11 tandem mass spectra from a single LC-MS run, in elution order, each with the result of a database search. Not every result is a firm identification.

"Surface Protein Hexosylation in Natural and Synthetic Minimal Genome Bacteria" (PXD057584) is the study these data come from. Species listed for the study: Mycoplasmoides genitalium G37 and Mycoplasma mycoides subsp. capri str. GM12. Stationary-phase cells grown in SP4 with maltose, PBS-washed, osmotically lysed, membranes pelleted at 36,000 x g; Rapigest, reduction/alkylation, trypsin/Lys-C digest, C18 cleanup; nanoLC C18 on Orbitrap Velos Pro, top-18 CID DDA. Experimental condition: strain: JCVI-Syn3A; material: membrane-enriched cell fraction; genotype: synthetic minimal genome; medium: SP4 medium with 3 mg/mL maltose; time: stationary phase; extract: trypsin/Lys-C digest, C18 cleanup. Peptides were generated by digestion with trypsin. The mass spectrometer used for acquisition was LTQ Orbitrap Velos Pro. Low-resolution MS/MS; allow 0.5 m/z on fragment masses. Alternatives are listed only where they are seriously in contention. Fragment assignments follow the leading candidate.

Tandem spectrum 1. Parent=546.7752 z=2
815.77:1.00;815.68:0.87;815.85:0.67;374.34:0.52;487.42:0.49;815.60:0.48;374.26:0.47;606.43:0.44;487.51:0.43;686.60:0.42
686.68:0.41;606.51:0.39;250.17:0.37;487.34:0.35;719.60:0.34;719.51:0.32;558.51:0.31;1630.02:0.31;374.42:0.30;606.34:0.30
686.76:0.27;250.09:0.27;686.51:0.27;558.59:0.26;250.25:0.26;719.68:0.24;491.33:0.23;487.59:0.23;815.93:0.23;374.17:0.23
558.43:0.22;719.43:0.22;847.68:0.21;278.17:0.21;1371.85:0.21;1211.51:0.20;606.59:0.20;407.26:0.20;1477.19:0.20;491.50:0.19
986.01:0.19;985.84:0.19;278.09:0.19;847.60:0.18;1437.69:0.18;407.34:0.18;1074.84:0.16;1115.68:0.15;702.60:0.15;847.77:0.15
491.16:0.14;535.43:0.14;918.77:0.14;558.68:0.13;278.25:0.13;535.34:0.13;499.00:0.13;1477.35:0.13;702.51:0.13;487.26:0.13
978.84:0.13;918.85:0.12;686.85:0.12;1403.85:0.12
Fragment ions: a2 (250.17), b2 (278.17), y3 (374.34), b3 (407.26), y4 (487.42), b4 (535.43), y5 (558.51), b5 (606.43), y6 (686.60), b6-NH3 (702.60), b6 (719.60), y7 (815.77), b7 (847.68), b8 (918.77), y8 (978.84)
Peptide matches:
#1 [+57.0215]-GYEQALQAR (doubtful, 35%)
Precursor neutral mass: 1091.536 Da

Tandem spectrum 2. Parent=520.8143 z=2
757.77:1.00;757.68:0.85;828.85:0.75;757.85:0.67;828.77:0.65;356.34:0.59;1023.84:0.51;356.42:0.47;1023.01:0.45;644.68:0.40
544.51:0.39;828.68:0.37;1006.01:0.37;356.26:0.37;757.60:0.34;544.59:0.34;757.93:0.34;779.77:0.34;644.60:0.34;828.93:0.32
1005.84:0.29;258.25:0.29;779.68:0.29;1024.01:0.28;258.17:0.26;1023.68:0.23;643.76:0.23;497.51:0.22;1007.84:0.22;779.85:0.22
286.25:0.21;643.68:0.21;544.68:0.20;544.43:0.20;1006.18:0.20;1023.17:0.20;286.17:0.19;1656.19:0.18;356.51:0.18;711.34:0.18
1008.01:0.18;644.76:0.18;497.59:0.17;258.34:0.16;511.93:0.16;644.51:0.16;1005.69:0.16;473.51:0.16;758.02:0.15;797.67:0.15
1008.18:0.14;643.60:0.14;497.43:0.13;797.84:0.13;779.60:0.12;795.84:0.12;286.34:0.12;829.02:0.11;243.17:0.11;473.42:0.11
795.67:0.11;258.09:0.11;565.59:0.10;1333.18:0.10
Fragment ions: y4 (473.51), b5 (497.51), precursor-H2O^2 (511.93), y5 (544.51), y6 (643.76), y8 (828.85)
Peptide matches:
#1 LVGQVAANIR (tentative, 55%)
Precursor neutral mass: 1039.614 Da

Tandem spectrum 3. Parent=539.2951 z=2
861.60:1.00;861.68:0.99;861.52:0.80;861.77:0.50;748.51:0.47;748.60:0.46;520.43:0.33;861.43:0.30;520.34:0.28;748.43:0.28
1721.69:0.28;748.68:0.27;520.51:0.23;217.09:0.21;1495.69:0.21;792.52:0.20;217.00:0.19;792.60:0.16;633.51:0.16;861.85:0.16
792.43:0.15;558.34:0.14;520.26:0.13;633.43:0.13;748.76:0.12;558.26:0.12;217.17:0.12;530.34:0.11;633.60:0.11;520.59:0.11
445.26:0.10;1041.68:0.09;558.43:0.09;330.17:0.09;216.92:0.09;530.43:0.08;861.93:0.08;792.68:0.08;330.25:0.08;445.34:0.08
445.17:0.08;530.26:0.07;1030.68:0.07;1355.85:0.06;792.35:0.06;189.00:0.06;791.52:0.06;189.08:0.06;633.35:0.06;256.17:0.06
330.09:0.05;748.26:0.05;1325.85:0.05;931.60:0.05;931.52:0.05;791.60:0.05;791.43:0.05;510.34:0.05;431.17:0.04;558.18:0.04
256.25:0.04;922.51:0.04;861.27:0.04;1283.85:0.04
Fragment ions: a2 (189.00), b2 (217.09), b3 (330.17), b4 (445.26), y4 (520.43), precursor-H2O^2 (530.34), b5 (558.34), y5 (633.51), y6 (748.51), y7 (861.60), b8 (931.60)
Peptide matches:
#1 SELDIPLYK (confident, 99%)
Precursor neutral mass: 1076.576 Da

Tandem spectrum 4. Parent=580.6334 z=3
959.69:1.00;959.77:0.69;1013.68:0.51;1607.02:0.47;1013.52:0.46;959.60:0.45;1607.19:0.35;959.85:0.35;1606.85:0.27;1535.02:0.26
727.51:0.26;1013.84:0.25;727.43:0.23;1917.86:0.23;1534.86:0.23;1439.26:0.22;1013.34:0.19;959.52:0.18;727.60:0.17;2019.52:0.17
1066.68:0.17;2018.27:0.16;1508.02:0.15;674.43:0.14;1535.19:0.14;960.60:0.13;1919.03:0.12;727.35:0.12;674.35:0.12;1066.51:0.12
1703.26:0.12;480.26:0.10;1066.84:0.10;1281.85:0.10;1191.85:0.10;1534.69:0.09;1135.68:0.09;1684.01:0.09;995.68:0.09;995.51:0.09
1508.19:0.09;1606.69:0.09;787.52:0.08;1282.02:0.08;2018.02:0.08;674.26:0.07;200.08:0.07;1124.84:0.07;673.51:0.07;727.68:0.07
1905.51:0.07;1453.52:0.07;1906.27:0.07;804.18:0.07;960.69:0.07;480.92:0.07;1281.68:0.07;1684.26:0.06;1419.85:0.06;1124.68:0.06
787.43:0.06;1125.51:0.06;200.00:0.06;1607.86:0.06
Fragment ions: y6 (674.43), b6 (727.51), y7 (787.52), b14^2 (804.18), y9-H2O (995.68), y9 (1013.68), b9 (1066.68), b10-H2O (1135.68), b11 (1281.85), b13 (1508.02), b14 (1607.02)
Peptide matches:
#1 VHFELTPELSKPEVD (leaning, 65%)
Precursor neutral mass: 1738.878 Da

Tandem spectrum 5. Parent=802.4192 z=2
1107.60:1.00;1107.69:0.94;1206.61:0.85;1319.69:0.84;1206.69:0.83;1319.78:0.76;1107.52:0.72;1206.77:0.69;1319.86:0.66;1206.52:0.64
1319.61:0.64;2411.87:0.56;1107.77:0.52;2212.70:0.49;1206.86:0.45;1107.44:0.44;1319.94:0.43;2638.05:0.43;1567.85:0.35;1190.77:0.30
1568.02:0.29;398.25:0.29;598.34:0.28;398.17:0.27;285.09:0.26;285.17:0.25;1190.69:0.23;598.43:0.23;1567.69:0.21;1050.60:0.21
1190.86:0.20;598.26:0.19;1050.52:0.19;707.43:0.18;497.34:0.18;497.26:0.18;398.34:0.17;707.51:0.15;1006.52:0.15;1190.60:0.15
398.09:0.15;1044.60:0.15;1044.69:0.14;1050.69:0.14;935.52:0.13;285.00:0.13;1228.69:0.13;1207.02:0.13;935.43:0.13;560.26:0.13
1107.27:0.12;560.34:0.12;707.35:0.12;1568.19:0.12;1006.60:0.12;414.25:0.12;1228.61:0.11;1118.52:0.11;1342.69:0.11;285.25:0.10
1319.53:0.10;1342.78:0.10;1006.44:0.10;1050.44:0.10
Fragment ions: b2 (285.09), b3 (398.25), b4 (497.34), y5 (560.26), y6 (707.43), y8 (935.52), b9 (1044.60), y9 (1050.60), y10 (1107.60), y11 (1206.61), b11-H2O (1228.69), y12 (1319.69), b12-H2O (1342.69)
Peptide matches:
#1 [+57.0215]-VQIVGDDLFTTNPK (tentative, 50%)
Precursor neutral mass: 1602.824 Da

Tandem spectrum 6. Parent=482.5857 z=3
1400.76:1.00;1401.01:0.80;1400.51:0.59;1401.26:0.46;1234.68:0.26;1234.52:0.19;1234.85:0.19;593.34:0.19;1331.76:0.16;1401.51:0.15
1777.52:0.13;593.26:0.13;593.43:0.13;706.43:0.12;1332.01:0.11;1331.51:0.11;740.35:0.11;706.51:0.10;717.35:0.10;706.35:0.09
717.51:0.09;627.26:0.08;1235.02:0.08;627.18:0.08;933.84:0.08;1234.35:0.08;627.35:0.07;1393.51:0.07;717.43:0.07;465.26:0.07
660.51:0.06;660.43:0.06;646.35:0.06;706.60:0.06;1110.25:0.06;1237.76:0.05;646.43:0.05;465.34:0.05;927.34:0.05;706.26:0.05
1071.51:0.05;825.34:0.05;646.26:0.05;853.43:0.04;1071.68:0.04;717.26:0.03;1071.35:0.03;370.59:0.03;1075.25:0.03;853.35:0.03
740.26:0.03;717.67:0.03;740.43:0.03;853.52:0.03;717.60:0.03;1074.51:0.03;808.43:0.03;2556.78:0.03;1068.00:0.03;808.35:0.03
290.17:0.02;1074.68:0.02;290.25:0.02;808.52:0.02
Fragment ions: b6^2 (370.59), y5 (593.34), b5 (627.26), y6 (706.43), b6 (740.35), b7 (853.43), y9 (1071.51), y10 (1234.68), y11 (1331.76)
Peptide matches:
#1 [+57.0215]-GPYDHILIAFDK (doubtful, 20%)
#2 GPYDH[+57.0215]ILIAFDK (doubtful, 10%)
Positional isomers that this scan does not fully resolve.
Precursor neutral mass: 1444.735 Da

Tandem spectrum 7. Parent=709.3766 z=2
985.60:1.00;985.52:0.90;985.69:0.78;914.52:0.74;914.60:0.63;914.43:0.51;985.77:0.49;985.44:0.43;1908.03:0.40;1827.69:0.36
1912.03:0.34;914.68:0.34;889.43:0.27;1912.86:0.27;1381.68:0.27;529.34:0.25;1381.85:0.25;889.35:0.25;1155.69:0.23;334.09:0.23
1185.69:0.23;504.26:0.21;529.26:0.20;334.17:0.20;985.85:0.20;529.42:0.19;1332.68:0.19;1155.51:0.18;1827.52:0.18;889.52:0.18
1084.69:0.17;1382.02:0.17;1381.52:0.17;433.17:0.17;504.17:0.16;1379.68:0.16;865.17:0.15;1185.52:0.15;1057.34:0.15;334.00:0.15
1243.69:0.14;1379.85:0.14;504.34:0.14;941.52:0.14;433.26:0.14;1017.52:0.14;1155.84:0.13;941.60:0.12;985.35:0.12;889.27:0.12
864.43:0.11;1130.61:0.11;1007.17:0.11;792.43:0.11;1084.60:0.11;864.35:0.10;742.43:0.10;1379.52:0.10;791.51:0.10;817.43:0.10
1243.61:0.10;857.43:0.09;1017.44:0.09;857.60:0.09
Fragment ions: b3 (334.09), b4 (433.17), b5 (504.26), y5 (529.34), y7 (742.43), y8 (857.43), b9 (889.43), y9 (914.52), y10 (985.60), b11 (1017.52), y11 (1084.69), b12 (1130.61), y12 (1155.69), b13 (1243.69)
Peptide matches:
#1 DFAVAGDNVGALLR (confident, 99%)
Precursor neutral mass: 1416.739 Da

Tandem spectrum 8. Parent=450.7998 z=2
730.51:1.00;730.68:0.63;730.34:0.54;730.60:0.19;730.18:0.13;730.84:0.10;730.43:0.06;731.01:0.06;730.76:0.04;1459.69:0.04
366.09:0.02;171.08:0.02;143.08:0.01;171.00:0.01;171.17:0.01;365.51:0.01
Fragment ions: nothing assigned
Peptide matches: unidentified
Precursor neutral mass: 899.585 Da

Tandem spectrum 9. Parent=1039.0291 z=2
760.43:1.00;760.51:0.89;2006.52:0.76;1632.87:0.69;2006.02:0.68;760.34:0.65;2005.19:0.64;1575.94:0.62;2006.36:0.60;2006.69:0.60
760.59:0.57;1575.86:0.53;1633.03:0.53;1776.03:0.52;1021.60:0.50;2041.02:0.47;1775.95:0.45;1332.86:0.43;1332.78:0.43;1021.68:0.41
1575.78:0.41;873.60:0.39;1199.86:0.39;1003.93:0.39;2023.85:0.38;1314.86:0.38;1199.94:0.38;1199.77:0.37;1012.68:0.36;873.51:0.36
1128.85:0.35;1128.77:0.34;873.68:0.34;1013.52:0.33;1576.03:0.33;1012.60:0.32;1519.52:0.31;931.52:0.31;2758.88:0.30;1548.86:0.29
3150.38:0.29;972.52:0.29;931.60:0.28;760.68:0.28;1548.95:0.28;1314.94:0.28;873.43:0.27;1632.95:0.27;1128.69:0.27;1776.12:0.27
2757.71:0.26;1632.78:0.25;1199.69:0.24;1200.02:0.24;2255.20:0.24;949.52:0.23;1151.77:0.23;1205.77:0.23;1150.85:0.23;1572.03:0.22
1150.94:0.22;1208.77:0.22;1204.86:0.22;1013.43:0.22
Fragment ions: y7 (760.43), y8 (873.60), b9-H2O (931.52), b9 (949.52), y9 (972.52), y11 (1128.85), y12 (1199.86), b12 (1204.86), y13 (1314.86), y15 (1548.86)
Peptide matches:
#1 VSLNDAYDAVGVISQAVNNK (fairly confident, 90%)
Precursor neutral mass: 2076.044 Da

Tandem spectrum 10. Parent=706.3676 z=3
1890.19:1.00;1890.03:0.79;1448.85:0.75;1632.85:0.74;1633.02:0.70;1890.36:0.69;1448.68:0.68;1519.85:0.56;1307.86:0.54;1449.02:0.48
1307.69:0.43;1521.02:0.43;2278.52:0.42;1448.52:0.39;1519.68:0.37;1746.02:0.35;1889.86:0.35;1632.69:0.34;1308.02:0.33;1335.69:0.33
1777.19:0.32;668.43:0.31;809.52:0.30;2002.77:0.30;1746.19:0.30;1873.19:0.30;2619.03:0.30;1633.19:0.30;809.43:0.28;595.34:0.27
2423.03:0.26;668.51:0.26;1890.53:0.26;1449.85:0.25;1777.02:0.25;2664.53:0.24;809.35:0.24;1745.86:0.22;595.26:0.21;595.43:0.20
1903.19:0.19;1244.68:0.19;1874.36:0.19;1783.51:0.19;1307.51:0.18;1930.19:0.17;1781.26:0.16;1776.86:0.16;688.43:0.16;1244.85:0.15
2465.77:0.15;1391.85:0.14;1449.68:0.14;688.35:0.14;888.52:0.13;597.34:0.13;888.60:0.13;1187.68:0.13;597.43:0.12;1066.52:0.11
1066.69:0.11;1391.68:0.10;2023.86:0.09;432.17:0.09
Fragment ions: y4 (432.17), y5 (595.34), b6 (597.34), b7 (668.43), y7 (809.52), b11 (1066.52), y11 (1187.68), y12 (1244.68), b14 (1307.86), y13 (1391.85), y14 (1448.85), y15 (1519.85), y15 iso1 (1521.02), y16 (1632.85), y17 (1746.02), y19 (1930.19)
Peptide matches:
#1 ADALLLAGFGHLGAVDYAADR via the M+1 peak (confident, 99%)
Precursor neutral mass: 2116.081 Da (M+1 peak)

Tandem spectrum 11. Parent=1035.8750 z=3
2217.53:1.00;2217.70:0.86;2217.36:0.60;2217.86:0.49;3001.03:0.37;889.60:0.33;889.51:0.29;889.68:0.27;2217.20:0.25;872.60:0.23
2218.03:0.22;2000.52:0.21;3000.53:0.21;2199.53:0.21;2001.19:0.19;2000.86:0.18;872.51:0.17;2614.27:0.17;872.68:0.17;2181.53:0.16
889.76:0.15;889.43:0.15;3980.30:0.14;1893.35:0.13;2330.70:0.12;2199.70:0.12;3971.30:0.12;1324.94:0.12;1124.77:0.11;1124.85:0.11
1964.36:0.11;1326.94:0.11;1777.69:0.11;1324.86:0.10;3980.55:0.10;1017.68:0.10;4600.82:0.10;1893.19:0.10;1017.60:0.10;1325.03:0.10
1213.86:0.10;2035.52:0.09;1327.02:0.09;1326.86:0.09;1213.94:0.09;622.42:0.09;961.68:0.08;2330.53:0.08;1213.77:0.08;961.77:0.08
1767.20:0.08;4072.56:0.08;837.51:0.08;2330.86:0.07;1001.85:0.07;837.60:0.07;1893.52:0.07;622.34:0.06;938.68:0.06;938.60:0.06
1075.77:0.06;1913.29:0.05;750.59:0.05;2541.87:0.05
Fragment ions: y6 (622.42), y7 (750.59), y8 (837.51), b8-NH3 (872.60), b8 (889.60), y9 (938.68), b21-H2O^2 (1075.77), y11 (1124.77), b11 (1213.86), y13 (1324.94), b12 (1326.94), y19 (1893.35), b19-H2O (1964.36), y22 (2217.53), y23 (2330.70)
Peptide matches:
#1 VYAQANEIPQVLN[+0.9840]GLGISIVSTSQGIM[+15.9949]TGK (leaning, 80%)
Precursor neutral mass: 3104.603 Da